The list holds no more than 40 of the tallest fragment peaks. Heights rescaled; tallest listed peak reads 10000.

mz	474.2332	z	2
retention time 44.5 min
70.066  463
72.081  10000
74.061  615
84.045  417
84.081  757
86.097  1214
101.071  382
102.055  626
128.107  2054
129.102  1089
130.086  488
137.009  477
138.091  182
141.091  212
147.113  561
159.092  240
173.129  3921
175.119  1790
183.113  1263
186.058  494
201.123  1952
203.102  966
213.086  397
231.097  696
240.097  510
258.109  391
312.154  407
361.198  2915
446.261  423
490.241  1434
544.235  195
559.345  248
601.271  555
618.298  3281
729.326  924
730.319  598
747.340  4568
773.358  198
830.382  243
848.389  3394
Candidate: VTEQEWR, probability 0.99
PTMs: none; Formula: C41H62N12O14; Cleavages seen: 6 of 6; Observed mass: 946.452 Da
Peak identities:
| m/z | ion |
|---|---|
| 72.081 | Imm-V |
| 74.061 | Imm-T |
| 84.045 | Imm-E-H2O |
| 101.071 | Imm-Q |
| 102.055 | Imm-E |
| 159.092 | Imm-W |
| 173.129 | a2 |
| 175.119 | y1 |
| 183.113 | b2-H2O |
| 201.123 | b2 |
| 203.102 | TE-CO internal |
| 213.086 | TE-H2O internal |
| 231.097 | TE internal |
| 240.097 | EQ-H2O internal |
| 258.109 | EQ internal |
| 312.154 | b3-H2O |
| 361.198 | y2 |
| 490.241 | y3 |
| 601.271 | y4-NH3 |
| 618.298 | y4 |
| 729.326 | y5-H2O |
| 730.319 | y5-NH3 |
| 747.340 | y5 |
| 830.382 | y6-H2O |
| 848.389 | y6 |

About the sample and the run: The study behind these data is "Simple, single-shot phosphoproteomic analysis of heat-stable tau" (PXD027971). Species in the dataset: Macaca mulatta and Rattus norvegicus. The sample: material: dorsolateral prefrontal cortex; time: 25.3 years of age; age group: aged; extract: heat-stable fraction, total lysate (unenriched). The proteins had been digested by trypsin. Spectra were acquired on Q Exactive.